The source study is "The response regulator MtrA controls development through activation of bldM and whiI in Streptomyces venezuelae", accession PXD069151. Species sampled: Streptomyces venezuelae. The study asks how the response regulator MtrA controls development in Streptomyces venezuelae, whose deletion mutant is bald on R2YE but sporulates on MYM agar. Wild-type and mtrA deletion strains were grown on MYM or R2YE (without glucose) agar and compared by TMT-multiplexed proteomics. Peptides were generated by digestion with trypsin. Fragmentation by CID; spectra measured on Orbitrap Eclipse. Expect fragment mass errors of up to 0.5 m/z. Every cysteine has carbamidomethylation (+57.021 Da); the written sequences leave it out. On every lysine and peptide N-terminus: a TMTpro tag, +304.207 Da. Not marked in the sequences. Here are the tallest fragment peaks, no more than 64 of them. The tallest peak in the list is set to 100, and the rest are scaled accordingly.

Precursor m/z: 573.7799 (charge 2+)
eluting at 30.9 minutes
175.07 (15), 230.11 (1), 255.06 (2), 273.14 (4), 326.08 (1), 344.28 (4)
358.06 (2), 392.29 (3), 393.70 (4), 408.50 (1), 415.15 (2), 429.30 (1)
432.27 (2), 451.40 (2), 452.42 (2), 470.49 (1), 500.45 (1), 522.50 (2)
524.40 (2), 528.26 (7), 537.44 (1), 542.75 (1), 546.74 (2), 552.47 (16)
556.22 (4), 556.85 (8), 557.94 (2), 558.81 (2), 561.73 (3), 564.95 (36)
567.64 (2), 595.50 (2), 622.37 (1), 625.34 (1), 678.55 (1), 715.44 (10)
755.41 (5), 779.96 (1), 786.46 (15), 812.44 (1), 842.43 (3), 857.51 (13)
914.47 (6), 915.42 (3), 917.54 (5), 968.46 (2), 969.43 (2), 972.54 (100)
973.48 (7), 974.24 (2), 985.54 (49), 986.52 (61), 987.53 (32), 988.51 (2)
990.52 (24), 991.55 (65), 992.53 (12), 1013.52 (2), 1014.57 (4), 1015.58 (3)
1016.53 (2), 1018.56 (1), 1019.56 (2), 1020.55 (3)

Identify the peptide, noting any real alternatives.
SCYAADR
Conf.: 0.99

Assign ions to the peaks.
175.07 [y1], 432.27 [y4], 595.50 [y5], 755.41 [y6], 392.29 [b1], 552.47 [b2], 715.44 [b3], 786.46 [b4], 857.51 [b5], 972.54 [b6], 273.14 [y2-17], 344.28 [y3-17], 524.40 [a2], 564.95 [precursor-18^2], 973.48 [b6 13C]

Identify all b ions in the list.
b1, b2, b3, b4, b5 and b6.